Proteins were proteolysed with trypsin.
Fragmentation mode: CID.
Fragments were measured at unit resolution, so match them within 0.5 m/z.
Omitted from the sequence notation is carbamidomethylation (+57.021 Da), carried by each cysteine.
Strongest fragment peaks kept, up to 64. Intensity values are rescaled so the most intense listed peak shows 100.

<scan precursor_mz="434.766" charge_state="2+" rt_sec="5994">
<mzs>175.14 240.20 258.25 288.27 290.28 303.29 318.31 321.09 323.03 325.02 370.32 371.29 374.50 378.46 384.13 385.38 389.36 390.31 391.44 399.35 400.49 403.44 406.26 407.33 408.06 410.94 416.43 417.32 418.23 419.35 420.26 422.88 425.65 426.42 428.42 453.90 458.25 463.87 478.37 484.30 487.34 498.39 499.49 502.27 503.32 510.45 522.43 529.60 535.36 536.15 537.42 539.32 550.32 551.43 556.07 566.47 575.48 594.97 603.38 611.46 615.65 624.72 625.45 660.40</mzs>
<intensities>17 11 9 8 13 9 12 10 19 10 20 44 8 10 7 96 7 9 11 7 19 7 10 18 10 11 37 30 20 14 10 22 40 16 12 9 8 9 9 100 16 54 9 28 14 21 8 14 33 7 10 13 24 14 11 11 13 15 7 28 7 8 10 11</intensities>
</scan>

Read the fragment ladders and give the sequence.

Taking the precursor at m/z 434.766 with its charge of 2+, we get a neutral mass of 867.517 Da.

y ions, from the C-terminus, starting at water plus a proton (19.018):
y1 175.14: +156.12 = R
y2 288.27: +113.13 = L/I
y3 385.38: +97.11 = P
y4 498.39: +113.01 = L/I
y5 611.46: +113.07 = L/I
The last y ion falls 257.06 short of MH+, which corresponds to a gap that fits A + W, or C(+57.02) + P, or E + K/Q, or R + T (order open)

Start at 1.007 (a proton) and follow the b series from the N-terminus:
b2 258.25: +257.24 = a gap that fits A + W, or C(+57.02) + P, or E + K/Q, or R + T (order open)
b3 371.29: +113.04 = L/I
b4 484.30: +113.01 = L/I
Taking water and the last b ion from MH+ leaves 366.21 = residues not identified by this step

These singly charged ions give only part of the sequence: [257.24 Da]LLPLR. L stands for leucine or isoleucine, which have the same mass.

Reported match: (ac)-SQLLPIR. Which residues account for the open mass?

(ac)-SQ accounts for the 257.24 gap (calc. 257.101).
Total: 867.518 Da calculated, 867.517 Da from the precursor.

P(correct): 0.90
Close rivals: (ac)-SQLIPLR, probability 0.05
What each peak is (top candidate): 175.14: y1 +R; 288.27: y2 +I; 385.38: y3 +P; 498.39: y4 +L; 611.46: y5 +L; 258.25: b2 +(ac)-SQ; 371.29: b3 +L; 484.30: b4 +L; 240.20: b2-H2O; 425.65: parent-H2O^2; 499.49: y4+i